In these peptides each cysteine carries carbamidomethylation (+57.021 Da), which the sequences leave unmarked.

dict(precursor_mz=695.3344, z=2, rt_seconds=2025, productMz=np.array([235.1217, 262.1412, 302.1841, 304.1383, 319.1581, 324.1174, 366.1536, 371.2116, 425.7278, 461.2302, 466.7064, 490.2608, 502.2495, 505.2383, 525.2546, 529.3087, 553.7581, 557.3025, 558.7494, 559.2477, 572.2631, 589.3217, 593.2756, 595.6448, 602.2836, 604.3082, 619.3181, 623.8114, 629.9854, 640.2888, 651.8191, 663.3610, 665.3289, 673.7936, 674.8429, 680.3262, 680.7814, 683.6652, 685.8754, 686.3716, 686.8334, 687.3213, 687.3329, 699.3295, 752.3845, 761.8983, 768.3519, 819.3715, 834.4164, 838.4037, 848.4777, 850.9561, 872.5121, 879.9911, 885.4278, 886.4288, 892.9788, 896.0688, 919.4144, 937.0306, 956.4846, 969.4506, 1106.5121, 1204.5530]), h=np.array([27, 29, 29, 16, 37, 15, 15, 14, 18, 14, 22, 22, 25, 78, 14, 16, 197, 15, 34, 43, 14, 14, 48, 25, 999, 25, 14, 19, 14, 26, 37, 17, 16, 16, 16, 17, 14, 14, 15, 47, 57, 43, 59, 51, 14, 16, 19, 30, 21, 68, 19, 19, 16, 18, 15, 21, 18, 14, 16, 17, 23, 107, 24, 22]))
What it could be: {"SVPHMSFVWGDK": "firm, 99%"}
Modifications: none | Chemical formula: C64H92N16O17S | Calculated mass: 1388.6547 Da | Order not shown by the fragments: S6-F7, D11-K12
Interpreted peaks: y2 (262.1412); y3 (319.1581); y4 (505.2383); y5 (604.3082); y7 (838.4037); y8 (969.4506); y9 (1106.5121); y9²⁺ (553.7581); y10²⁺ (602.2836); y11²⁺ (651.8191); b8 (885.4278); y10-H2O²⁺ (593.2756); b7-H2O (768.3519); internal PHMSFV (699.3295)

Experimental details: The sample was taken from Flavobacterium sp. F52. Conditions of this sample: material: whole cells; medium: minimal A medium with glucose. The digestion used trypsin. Run on Orbitrap Fusion.